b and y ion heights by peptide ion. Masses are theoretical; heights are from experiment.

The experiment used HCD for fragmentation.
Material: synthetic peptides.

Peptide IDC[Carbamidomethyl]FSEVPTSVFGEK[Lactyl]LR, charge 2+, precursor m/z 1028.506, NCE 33
  {"mz": 175.119, "i": 3} y1
  {"mz": 229.118, "i": 2} b2
  {"mz": 288.203, "i": 1} y2
  {"mz": 389.149, "i": 3} b3
  {"mz": 488.319, "i": 3} y3
  {"mz": 504.280, "i": 1} y8++
  {"mz": 603.330, "i": 1} y10++
  {"mz": 617.362, "i": 1} y4
  {"mz": 674.383, "i": 4} y5
  {"mz": 821.452, "i": 7} y6
  {"mz": 920.520, "i": 2} y7
  {"mz": 1007.552, "i": 3} y8
  {"mz": 1108.600, "i": 2} y9
  {"mz": 1205.652, "i": 100} y10
  {"mz": 1304.721, "i": 12} y11
  {"mz": 1433.763, "i": 5} y12
  {"mz": 1520.796, "i": 8} y13
  {"mz": 1667.864, "i": 2} y14

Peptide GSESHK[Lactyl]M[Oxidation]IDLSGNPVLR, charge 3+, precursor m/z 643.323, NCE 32
  {"mz": 145.061, "i": 18} b2
  {"mz": 175.119, "i": 42} y1
  {"mz": 242.666, "i": 16} y4++
  {"mz": 288.203, "i": 19} y2
  {"mz": 299.687, "i": 2} y5++
  {"mz": 328.198, "i": 1} y6++
  {"mz": 349.659, "i": 1} b6++
  {"mz": 361.135, "i": 1} b4
  {"mz": 371.714, "i": 1} y7++
  {"mz": 387.271, "i": 3} y3
  {"mz": 423.177, "i": 23} b7++
  {"mz": 428.256, "i": 8} y8++
  {"mz": 479.719, "i": 5} b8++
  {"mz": 484.324, "i": 64} y4
  {"mz": 485.769, "i": 4} y9++
  {"mz": 498.194, "i": 5} b5
  {"mz": 537.232, "i": 26} b9++
  {"mz": 593.774, "i": 2} b10++
  {"mz": 598.367, "i": 12} y5
  {"mz": 637.290, "i": 9} b11++
  {"mz": 655.389, "i": 73} y6
  {"mz": 665.801, "i": 3} b12++
  {"mz": 698.310, "i": 9} b6
  {"mz": 742.421, "i": 100} y7
  {"mz": 784.417, "i": 7} y13++
  {"mz": 827.933, "i": 3} y14++
  {"mz": 845.346, "i": 19} b7
  {"mz": 855.505, "i": 34} y8
  {"mz": 877.425, "i": 2} b16++
  {"mz": 970.532, "i": 25} y9
  {"mz": 1073.457, "i": 22} b9
  {"mz": 1186.541, "i": 4} b10
  {"mz": 1273.573, "i": 1} b11
  {"mz": 1330.594, "i": 1} b12

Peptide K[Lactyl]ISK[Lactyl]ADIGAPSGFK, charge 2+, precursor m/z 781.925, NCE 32
  {"mz": 147.113, "i": 14} y1
  {"mz": 294.181, "i": 5} y2
  {"mz": 314.207, "i": 51} b2
  {"mz": 351.203, "i": 11} y3
  {"mz": 401.239, "i": 24} b3
  {"mz": 438.235, "i": 6} y4
  {"mz": 446.232, "i": 1} y9++
  {"mz": 479.266, "i": 3} b8++
  {"mz": 535.287, "i": 100} y5
  {"mz": 563.311, "i": 1} b10++
  {"mz": 581.809, "i": 1} y11++
  {"mz": 601.356, "i": 5} b4
  {"mz": 606.325, "i": 13} y6
  {"mz": 663.346, "i": 58} y7
  {"mz": 672.393, "i": 6} b5
  {"mz": 681.867, "i": 1} y13++
  {"mz": 776.430, "i": 35} y8
  {"mz": 787.420, "i": 6} b6
  {"mz": 891.457, "i": 33} y9
  {"mz": 900.504, "i": 2} b7
  {"mz": 957.525, "i": 1} b8
  {"mz": 962.494, "i": 46} y10
  {"mz": 1028.562, "i": 1} b9
  {"mz": 1162.610, "i": 16} y11
  {"mz": 1212.647, "i": 1} b11
  {"mz": 1249.642, "i": 89} y12
  {"mz": 1269.668, "i": 1} b12
  {"mz": 1362.726, "i": 7} y13

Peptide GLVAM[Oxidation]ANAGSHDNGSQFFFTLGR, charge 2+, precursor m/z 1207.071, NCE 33
  {"mz": 175.119, "i": 65} y1
  {"mz": 232.140, "i": 75} y2
  {"mz": 270.181, "i": 91} b3
  {"mz": 341.218, "i": 54} b4
  {"mz": 345.224, "i": 59} y3
  {"mz": 446.272, "i": 87} y4
  {"mz": 593.341, "i": 63} y5
  {"mz": 740.409, "i": 84} y6
  {"mz": 1159.589, "i": 55} y10
  {"mz": 1273.632, "i": 100} y11
  {"mz": 1525.718, "i": 74} y13

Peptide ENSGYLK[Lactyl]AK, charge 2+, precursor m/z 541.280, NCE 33
  {"mz": 147.113, "i": 17} y1
  {"mz": 218.150, "i": 38} y2
  {"mz": 244.093, "i": 13} b2
  {"mz": 266.179, "i": 1} y4++
  {"mz": 331.125, "i": 1} b3
  {"mz": 347.710, "i": 4} y5++
  {"mz": 388.146, "i": 1} b4
  {"mz": 418.266, "i": 84} y3
  {"mz": 419.737, "i": 1} y7++
  {"mz": 531.350, "i": 100} y4
  {"mz": 551.210, "i": 1} b5
  {"mz": 694.413, "i": 38} y5
  {"mz": 751.435, "i": 48} y6
  {"mz": 838.467, "i": 55} y7
  {"mz": 952.510, "i": 5} y8

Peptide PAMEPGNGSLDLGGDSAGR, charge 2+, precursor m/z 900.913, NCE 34
  {"mz": 169.097, "i": 100} b2
  {"mz": 175.119, "i": 27} y1
  {"mz": 232.140, "i": 5} y2
  {"mz": 300.138, "i": 30} b3
  {"mz": 303.178, "i": 5} y3
  {"mz": 390.210, "i": 50} y4
  {"mz": 429.180, "i": 14} b4
  {"mz": 562.258, "i": 4} y6
  {"mz": 619.279, "i": 17} y7
  {"mz": 686.826, "i": 5} y15++
  {"mz": 732.363, "i": 51} y8
  {"mz": 847.390, "i": 14} y9
  {"mz": 960.474, "i": 8} y10
  {"mz": 1047.506, "i": 8} y11
  {"mz": 1104.528, "i": 12} y12
  {"mz": 1218.571, "i": 5} y13
  {"mz": 1275.592, "i": 6} y14
  {"mz": 1372.645, "i": 30} y15

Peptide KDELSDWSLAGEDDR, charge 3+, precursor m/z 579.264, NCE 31
  {"mz": 175.119, "i": 34} y1
  {"mz": 187.090, "i": 2} b3++
  {"mz": 244.129, "i": 7} b2
  {"mz": 290.146, "i": 45} y2
  {"mz": 296.122, "i": 8} y5++
  {"mz": 331.641, "i": 3} y6++
  {"mz": 344.661, "i": 2} b6++
  {"mz": 373.172, "i": 2} b3
  {"mz": 388.183, "i": 4} y7++
  {"mz": 405.173, "i": 12} y3
  {"mz": 437.701, "i": 2} b7++
  {"mz": 481.217, "i": 2} b8++
  {"mz": 486.256, "i": 8} b4
  {"mz": 534.215, "i": 11} y4
  {"mz": 537.759, "i": 3} b9++
  {"mz": 573.277, "i": 5} b10++
  {"mz": 573.288, "i": 5} b5
  {"mz": 591.237, "i": 98} y5
  {"mz": 601.788, "i": 1} b11++
  {"mz": 662.274, "i": 100} y6
  {"mz": 688.315, "i": 16} b6
  {"mz": 775.358, "i": 30} y7
  {"mz": 804.345, "i": 1} y14++
  {"mz": 862.390, "i": 11} y8
  {"mz": 874.394, "i": 8} b7
  {"mz": 961.426, "i": 32} b8
  {"mz": 1074.510, "i": 6} b9
  {"mz": 1145.547, "i": 3} b10

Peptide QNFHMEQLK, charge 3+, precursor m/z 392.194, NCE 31
  {"mz": 130.602, "i": 1} y2++
  {"mz": 147.113, "i": 100} y1
  {"mz": 243.109, "i": 1} b2
  {"mz": 260.197, "i": 16} y2
  {"mz": 264.122, "i": 1} b4++
  {"mz": 324.673, "i": 3} y5++
  {"mz": 329.642, "i": 1} b5++
  {"mz": 388.255, "i": 6} y3
  {"mz": 393.202, "i": 73} y6++
  {"mz": 394.163, "i": 7} b6++
  {"mz": 466.737, "i": 14} y7++
  {"mz": 517.298, "i": 13} y4
  {"mz": 523.758, "i": 5} y8++
  {"mz": 648.339, "i": 36} y5
  {"mz": 785.397, "i": 5} y6
  {"mz": 787.319, "i": 8} b6
  {"mz": 915.378, "i": 1} b7
  {"mz": 932.466, "i": 1} y7
  {"mz": 1028.462, "i": 1} b8

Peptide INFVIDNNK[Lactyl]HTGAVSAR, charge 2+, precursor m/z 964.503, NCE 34
  {"mz": 175.119, "i": 28} y1
  {"mz": 228.134, "i": 100} b2
  {"mz": 246.156, "i": 7} y2
  {"mz": 333.188, "i": 20} y3
  {"mz": 375.203, "i": 90} b3
  {"mz": 432.257, "i": 13} y4
  {"mz": 474.271, "i": 14} b4
  {"mz": 503.294, "i": 8} y5
  {"mz": 560.315, "i": 29} y6
  {"mz": 613.815, "i": 6} y11++
  {"mz": 661.363, "i": 49} y7
  {"mz": 671.329, "i": 12} y12++
  {"mz": 727.871, "i": 10} y13++
  {"mz": 798.412, "i": 56} b14++
  {"mz": 798.422, "i": 56} y8
  {"mz": 998.538, "i": 26} y9
  {"mz": 1112.581, "i": 17} y10
  {"mz": 1226.624, "i": 54} y11
  {"mz": 1341.651, "i": 81} y12
  {"mz": 1454.735, "i": 62} y13
  {"mz": 1553.803, "i": 16} y14
  {"mz": 1700.871, "i": 6} y15

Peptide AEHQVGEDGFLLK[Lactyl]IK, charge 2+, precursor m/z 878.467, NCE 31
  {"mz": 147.113, "i": 34} y1
  {"mz": 201.087, "i": 5} b2
  {"mz": 260.197, "i": 48} y2
  {"mz": 338.146, "i": 99} b3
  {"mz": 460.313, "i": 71} y3
  {"mz": 462.196, "i": 4} b9++
  {"mz": 466.204, "i": 100} b4
  {"mz": 565.273, "i": 48} b5
  {"mz": 573.397, "i": 16} y4
  {"mz": 596.335, "i": 6} y10++
  {"mz": 622.294, "i": 6} b6
  {"mz": 686.481, "i": 21} y5
  {"mz": 748.873, "i": 13} b13++
  {"mz": 751.337, "i": 19} b7
  {"mz": 778.428, "i": 59} y13++
  {"mz": 805.415, "i": 12} b14++
  {"mz": 842.949, "i": 3} y14++
  {"mz": 866.364, "i": 8} b8
  {"mz": 890.571, "i": 30} y7
  {"mz": 923.385, "i": 10} b9
  {"mz": 1005.598, "i": 22} y8
  {"mz": 1070.454, "i": 19} b10
  {"mz": 1134.641, "i": 9} y9
  {"mz": 1191.662, "i": 66} y10
  {"mz": 1290.730, "i": 40} y11
  {"mz": 1296.622, "i": 21} b12
  {"mz": 1418.789, "i": 9} y12
  {"mz": 1496.738, "i": 7} b13
  {"mz": 1555.848, "i": 1} y13
  {"mz": 1609.822, "i": 1} b14